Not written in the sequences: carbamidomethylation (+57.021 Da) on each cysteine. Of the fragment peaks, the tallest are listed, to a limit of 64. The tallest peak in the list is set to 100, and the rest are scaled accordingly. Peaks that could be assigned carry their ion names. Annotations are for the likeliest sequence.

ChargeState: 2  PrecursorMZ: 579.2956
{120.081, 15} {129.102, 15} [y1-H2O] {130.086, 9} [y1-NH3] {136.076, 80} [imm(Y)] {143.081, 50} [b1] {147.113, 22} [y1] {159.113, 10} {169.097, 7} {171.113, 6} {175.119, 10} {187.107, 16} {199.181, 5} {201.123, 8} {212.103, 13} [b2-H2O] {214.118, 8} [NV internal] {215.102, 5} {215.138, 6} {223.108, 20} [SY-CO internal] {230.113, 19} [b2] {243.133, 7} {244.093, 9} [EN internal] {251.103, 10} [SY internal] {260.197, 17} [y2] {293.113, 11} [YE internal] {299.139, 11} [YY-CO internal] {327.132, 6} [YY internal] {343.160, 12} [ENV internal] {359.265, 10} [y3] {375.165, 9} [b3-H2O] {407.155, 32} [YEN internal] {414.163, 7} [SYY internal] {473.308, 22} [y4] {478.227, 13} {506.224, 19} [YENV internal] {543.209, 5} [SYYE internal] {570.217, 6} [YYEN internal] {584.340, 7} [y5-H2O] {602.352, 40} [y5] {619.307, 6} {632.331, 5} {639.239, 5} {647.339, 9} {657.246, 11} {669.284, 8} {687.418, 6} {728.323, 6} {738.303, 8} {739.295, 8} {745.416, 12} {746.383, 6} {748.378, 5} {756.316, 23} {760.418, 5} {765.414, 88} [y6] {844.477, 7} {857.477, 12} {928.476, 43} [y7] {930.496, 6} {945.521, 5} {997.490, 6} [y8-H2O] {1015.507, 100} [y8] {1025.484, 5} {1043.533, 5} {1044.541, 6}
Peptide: [Carbamyl]-VSYYENVIK, 99%
PTMs: carbamylation on the N-terminus
Molecular formula: C53H80N12O17
Theoretical neutral mass: 1156.5764 Da
Matched intensity: 72%
Bond coverage: 8 of 8
Protein match: Tyrosine--tRNA ligase, cytoplasmic (YARS1, P54577)
Observed mass: 1156.577 Da

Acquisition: Species of origin: Homo sapiens. The sample: run type: fraction series; strain: HEK293; material: cells; fraction: 04. The proteins were cleaved with trypsin. Fragmentation was carried out by HCD.